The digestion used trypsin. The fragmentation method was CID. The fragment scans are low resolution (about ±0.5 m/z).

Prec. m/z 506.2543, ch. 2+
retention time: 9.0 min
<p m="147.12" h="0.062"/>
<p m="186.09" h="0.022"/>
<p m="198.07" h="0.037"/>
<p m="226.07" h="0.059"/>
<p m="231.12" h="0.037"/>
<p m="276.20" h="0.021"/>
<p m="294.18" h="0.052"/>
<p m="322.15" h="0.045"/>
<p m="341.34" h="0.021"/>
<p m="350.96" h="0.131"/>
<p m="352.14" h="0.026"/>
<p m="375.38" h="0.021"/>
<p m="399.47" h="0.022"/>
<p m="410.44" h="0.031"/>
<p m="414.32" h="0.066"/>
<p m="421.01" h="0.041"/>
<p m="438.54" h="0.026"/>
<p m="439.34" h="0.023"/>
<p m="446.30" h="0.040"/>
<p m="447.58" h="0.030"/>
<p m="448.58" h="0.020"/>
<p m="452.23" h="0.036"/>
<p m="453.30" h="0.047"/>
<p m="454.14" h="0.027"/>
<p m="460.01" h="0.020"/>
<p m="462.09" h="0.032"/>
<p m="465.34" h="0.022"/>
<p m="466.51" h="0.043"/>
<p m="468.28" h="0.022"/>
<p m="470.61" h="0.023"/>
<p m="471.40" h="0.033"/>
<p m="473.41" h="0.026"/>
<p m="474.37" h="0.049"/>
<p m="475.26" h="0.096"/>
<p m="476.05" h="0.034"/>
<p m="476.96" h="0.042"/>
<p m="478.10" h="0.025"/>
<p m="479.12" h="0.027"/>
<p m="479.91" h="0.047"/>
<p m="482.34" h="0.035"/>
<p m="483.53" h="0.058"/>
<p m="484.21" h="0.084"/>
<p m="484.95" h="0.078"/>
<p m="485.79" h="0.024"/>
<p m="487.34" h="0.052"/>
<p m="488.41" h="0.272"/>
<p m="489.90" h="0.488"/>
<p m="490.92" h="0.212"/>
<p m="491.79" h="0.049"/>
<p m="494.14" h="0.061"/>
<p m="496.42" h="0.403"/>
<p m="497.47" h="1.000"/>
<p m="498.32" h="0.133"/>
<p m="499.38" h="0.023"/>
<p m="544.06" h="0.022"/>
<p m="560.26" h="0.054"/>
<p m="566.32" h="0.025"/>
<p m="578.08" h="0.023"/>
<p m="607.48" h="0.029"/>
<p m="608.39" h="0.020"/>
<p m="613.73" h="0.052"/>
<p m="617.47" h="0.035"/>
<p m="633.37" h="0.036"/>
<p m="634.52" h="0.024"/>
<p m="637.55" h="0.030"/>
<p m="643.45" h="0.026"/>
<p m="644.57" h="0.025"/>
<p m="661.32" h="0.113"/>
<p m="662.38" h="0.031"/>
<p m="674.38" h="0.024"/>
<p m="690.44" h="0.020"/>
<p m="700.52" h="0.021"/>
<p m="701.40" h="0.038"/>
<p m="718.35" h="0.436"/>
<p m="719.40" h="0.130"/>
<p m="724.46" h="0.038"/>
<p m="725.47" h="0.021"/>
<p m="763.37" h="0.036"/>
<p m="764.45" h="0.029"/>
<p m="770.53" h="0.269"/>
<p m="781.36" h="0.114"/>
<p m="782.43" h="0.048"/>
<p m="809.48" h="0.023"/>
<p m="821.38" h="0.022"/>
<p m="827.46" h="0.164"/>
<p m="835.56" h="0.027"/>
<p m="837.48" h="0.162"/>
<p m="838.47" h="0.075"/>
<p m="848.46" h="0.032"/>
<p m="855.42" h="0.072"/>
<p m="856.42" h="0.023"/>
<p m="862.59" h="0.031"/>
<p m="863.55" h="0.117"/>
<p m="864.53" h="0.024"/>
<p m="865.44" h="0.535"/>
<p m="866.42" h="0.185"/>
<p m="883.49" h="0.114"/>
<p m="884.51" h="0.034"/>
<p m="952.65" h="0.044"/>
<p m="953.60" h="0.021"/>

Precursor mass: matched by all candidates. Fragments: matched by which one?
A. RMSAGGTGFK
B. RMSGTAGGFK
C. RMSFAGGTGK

It's A: RMSAGGTGFK.

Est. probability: 99%
Peaks accounted for:
ion	m/z
y1	147.12
y2	294.18
y4	452.23
y6	566.32
y8	724.46
y9	855.42
b4	446.30
b6	560.26
b7	661.32
b8	718.35
b9	865.44
y2-H2O	276.20
b8-NH3	701.40
b9-NH3	848.46
a5	475.26
a8	690.44
y9-H2O or a9	837.48
prec-H2O++	497.47
b7 iso1	662.38
b8 iso1	719.40
y8 iso1	725.47
y9 iso1	856.42
b9 iso1	866.42